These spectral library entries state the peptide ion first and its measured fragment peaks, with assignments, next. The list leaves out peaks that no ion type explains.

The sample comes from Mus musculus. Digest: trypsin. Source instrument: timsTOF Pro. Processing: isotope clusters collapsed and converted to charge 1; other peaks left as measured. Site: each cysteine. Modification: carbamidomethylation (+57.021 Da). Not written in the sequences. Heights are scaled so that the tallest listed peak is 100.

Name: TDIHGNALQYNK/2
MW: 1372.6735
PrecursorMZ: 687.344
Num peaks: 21
330.162 2 b3+
380.165 2 HGNA internal
424.216 10 y3+
439.226 6 a4+
467.223 5 b4+
506.241 2 b5-H2O+
535.245 3 y4-NH3+
552.273 5 y4+
638.287 3 b6+
665.361 7 y5+
709.327 23 b7+
736.395 7 y6+
822.406 19 b8+
850.439 4 y7+
907.461 37 y8+
950.464 22 b9+
1027.505 5 y9-NH3+
1044.521 43 y9+
1113.538 4 b10+
1157.607 13 y10+
1373.683 100 parent+
Confidence: 0.99